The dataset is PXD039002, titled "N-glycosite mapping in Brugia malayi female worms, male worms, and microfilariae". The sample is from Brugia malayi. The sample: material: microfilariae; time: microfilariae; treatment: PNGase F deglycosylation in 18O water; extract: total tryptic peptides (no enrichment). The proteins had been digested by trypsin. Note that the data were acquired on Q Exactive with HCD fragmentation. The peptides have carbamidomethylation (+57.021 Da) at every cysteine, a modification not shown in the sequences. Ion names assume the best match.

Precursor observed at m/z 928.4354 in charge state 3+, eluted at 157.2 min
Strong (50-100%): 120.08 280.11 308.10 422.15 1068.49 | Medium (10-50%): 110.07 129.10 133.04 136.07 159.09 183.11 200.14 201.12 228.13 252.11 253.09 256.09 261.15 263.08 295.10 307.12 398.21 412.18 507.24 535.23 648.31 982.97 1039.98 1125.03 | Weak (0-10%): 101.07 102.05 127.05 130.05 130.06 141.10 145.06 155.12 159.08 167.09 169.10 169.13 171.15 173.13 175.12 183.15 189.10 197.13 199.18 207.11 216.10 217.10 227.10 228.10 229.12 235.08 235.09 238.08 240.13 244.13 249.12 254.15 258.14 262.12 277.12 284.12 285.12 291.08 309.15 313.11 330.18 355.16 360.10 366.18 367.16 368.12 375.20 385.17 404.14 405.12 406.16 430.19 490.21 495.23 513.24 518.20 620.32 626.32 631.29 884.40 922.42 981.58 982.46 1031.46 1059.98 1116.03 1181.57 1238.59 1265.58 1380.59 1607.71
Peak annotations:
- 261.15: y2
- 398.21: y3
- 513.24: y4
- 626.32: y5
- 884.40: y7
- 1031.46: y8
- 1265.58: y10
- 1380.59: y11
- 1607.71: y13
- 982.46: y17^2+
- 1039.98: y18^2+
- 1068.49: y19^2+
- 1125.03: y20^2+
- 1181.57: y21^2+
- 1238.59: y22^2+
- 308.10: b2
- 422.15: b3
- 535.23: b4
- 648.31: b5
- 129.10: y1-H2O
- 244.13: y2-NH3
- 495.23: y4-H2O
- 507.24: y8-H2O^2+
- 1059.98: y19-NH3^2+
- 1116.03: y20-H2O^2+
- 404.14: b3-H2O
- 405.12: b3-NH3
- 518.20: b4-NH3
- 631.29: b5-NH3
- 133.04: a1
- 280.11: a2
- 620.32: a5
- 922.42: precursor-H2O^3+
- 159.08: internal-GT
- 173.13: internal-TV-CO
- 183.11: internal-TV-H2O
- 200.14: internal-NI-CO
- 201.12: internal-TV
- 228.13: internal-NI
- 229.12: internal-LD
- 240.13: internal-GTV-H2O
- 249.12: internal-FE-CO
- 252.11: internal-HN
- 253.09: internal-DH
- 258.14: internal-GTV
- 262.12: internal-FN
- 277.12: internal-FE
- 366.18: internal-LDH
- 375.20: internal-FNI
- 406.16: internal-FEE
- 430.19: internal-NLDS
- 102.05: E immonium
- 110.07: H immonium
- 120.08: F immonium
Proposed peptide: CFNIIGN(+0.98)GTVVNLDSFFEELDHNK [favoured, 75%]; alternatively CFNIIGNGTVVN(+0.98)LDSFFEELDHNK [outside chance, 10%]; alternatively something unlisted [outside chance, 15%]
The fragments leave the site open.